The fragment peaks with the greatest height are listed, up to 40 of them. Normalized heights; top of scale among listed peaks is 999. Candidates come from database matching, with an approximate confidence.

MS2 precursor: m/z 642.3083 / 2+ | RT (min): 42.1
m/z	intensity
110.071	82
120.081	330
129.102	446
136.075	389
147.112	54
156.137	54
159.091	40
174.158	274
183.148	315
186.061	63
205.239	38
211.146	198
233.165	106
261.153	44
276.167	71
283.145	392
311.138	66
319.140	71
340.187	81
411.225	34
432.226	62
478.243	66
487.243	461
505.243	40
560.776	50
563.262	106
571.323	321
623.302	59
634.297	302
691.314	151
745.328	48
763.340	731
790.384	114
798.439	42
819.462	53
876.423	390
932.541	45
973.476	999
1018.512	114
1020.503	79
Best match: YFPLEAMQER
Certainty: near certain, 99%
Other contenders: none
Monoisotopic mass: 1282.6016 Da | Error: +0.3 ppm | Share of listed intensity explained: 66% | Neutral mass: 1282.602 Da | Order not shown by the fragments: M7-R10
What each peak is:
| m/z | ion |
|---|---|
| 120.081 | imm F |
| 136.075 | imm Y |
| 183.148 | PL-CO internal |
| 211.146 | PL internal |
| 283.145 | a2 |
| 311.138 | b2 |
| 340.187 | PLE internal |
| 411.225 | PLEA internal |
| 487.243 | y8²⁺ |
| 560.776 | y9²⁺ |
| 563.262 | y4 |
| 634.297 | y5 |
| 745.328 | y6-H2O |
| 763.340 | y6 |
| 876.423 | y7 |
| 973.476 | y8 |

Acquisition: The proteins underwent trypsin digestion.